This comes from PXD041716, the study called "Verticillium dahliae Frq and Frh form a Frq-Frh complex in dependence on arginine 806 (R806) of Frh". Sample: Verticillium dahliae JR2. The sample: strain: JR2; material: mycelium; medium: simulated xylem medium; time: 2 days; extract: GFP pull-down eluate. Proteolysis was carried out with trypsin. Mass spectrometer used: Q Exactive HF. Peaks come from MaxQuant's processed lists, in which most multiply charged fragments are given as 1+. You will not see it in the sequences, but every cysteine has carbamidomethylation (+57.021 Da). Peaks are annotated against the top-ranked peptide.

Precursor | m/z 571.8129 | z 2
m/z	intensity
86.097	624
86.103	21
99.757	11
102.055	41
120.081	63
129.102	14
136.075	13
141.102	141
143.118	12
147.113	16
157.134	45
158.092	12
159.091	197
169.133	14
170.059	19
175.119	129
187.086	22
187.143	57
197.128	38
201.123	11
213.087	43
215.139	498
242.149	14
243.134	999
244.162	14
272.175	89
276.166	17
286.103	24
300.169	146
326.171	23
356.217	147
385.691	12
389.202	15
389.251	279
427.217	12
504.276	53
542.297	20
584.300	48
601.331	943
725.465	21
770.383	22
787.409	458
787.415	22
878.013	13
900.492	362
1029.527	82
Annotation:
86.097: immonium L/I
102.055: immonium E
158.092: y1-NH3
159.091: immonium W
175.119: y1
213.087: PD internal
215.139: a2
243.134: b2
272.175: IW-CO internal
276.166: y2
300.169: IW internal
326.171: PDL internal
356.217: b3
385.691: y6-NH3^2
389.251: y3
427.217: PDLT internal
504.276: y4
542.297: b4
584.300: y5-NH3
601.331: y5
770.383: y6-NH3
787.409: y6
900.492: y7
1029.527: y8
Suggested sequence: IEIWPDLTR
Confidence in the match: 0.99
Runners-up: none in contention
Modifications: none; Chemical formula: C53H83N13O15; Calculated monoisotopic mass: 1141.6132 Da; Precursor error: -1.7 ppm; Bonds covered: 8 of 8; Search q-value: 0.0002; Source protein: Trehalase (BJF96_g7524, A0A2J8BWL3); Protein positions: 131-139; Termini: one end was not made by the enzyme; Order not fixed by the main ion series: none